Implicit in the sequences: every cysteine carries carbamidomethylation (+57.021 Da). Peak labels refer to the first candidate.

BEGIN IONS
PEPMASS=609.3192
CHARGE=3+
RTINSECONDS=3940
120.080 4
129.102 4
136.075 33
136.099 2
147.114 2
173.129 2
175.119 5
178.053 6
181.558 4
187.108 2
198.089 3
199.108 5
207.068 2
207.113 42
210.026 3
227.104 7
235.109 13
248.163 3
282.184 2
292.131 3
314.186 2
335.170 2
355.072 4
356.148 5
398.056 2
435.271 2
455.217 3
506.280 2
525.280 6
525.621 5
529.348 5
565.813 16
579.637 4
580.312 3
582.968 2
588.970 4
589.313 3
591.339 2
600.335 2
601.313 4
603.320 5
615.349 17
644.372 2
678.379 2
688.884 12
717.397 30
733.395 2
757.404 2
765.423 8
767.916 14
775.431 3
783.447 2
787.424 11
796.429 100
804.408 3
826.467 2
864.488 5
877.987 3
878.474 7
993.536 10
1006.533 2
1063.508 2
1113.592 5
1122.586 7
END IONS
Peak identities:
ion	m/z
y1 +R	175.119
y5	529.348
y6 +D	644.372
y10++	565.813
y11++ +V	615.349
y12++ +F	688.884
y13++ +G	717.397
y14++ +T	767.916
y15++ +G	796.429
b2 +AY	235.109
b3 +G	292.131
y3-NH3	314.186
y7-NH3	783.447
y10-NH3	1113.592
y15-H2O++	787.424
a2	207.113
prec-H2O+++	603.320
imm F	120.080
imm Y	136.075
Call: AYGTGFVGCLRDVVVGR
Confidence in the match: 99%
Other contenders: none found
Mods: only the fixed ones | Chemical formula: C80H128N24O23S | Calculated mass: 1824.9305 Da | Matched intensity: 67% | Species: Homo sapiens | Measured neutral mass: 1824.936 Da

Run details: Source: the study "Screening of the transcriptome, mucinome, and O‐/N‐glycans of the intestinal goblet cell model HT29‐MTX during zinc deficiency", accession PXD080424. Source species: Homo sapiens. The enzyme used for digestion was trypsin. Which instrument and fragmentation? Orbitrap Eclipse and HCD.